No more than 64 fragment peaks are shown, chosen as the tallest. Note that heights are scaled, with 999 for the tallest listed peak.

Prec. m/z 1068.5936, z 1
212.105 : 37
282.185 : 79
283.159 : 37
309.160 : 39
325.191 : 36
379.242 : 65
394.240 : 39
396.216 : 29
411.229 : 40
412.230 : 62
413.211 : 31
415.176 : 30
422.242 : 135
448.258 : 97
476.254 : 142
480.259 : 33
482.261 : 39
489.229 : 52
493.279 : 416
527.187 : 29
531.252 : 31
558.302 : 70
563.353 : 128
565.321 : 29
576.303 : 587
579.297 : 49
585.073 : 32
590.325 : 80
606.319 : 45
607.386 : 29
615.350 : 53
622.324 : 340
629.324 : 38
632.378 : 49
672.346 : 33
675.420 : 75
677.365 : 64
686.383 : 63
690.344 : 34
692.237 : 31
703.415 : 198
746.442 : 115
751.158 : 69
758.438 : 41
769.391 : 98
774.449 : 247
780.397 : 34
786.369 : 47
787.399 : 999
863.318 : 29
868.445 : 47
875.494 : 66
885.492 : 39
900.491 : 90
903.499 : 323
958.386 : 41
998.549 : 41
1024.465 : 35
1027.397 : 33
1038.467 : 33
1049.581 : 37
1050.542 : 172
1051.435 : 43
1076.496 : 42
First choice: APLPNPLAEF
Estimated confidence: firm
PTMs: none; Error: +19.8 ppm; Share of listed intensity explained: 73%; Protein: Kelch-like protein 42 (KLHL42, Q9P2K6); Protein's organism: Homo sapiens
Fragment ions:
212.105 : 37 [int PN]
282.185 : 79 [b3+]
283.159 : 37 [none]
309.160 : 39 [int PNP]
325.191 : 36 [int LPN]
379.242 : 65 [b4+]
394.240 : 39 [none]
396.216 : 29 [none]
411.229 : 40 [int PLAE]
412.230 : 62 [none]
413.211 : 31 [none]
415.176 : 30 [none]
422.242 : 135 [int PLPN]
448.258 : 97 [none]
476.254 : 142 [b5-NH3+]
480.259 : 33 [none]
482.261 : 39 [none]
489.229 : 52 [none]
493.279 : 416 [b5+]
527.187 : 29 [none]
531.252 : 31 [none]
558.302 : 70 [y5-H2O+]
563.353 : 128 [none]
565.321 : 29 [none]
576.303 : 587 [y5+]
579.297 : 49 [none]
585.073 : 32 [none]
590.325 : 80 [b6+]
606.319 : 45 [none]
607.386 : 29 [none]
615.350 : 53 [none]
622.324 : 340 [int PNPLAE]
629.324 : 38 [none]
632.378 : 49 [int PLPNPL]
672.346 : 33 [y6-H2O+]
675.420 : 75 [a7+]
677.365 : 64 [none]
686.383 : 63 [b7-NH3+]
690.344 : 34 [y6+]
692.237 : 31 [none]
703.415 : 198 [b7+]
746.442 : 115 [none]
751.158 : 69 [none]
758.438 : 41 [none]
769.391 : 98 [y7-H2O+]
774.449 : 247 [b8+]
780.397 : 34 [none]
786.369 : 47 [none]
787.399 : 999 [y7+]
863.318 : 29 [none]
868.445 : 47 [none]
875.494 : 66 [a9+]
885.492 : 39 [b9-H2O+]
900.491 : 90 [y8+]
903.499 : 323 [b9+]
958.386 : 41 [none]
998.549 : 41 [none]
1024.465 : 35 [none]
1027.397 : 33 [none]
1038.467 : 33 [none]
1049.581 : 37 [none]
1050.542 : 172 [precursor-H2O+]
1051.435 : 43 [none]
1076.496 : 42 [none]

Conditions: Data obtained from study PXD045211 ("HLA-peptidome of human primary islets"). Organism of origin: Homo sapiens. The sample: material: pancreatic islets; clinical group: non-diabetic donor; treatment: none (untreated); extract: HLA class I-bound peptides (W6/32 immunoprecipitation). The experiment did not involve protease digestion of the sample. The experiment used timsTOF SCP as its mass spectrometer.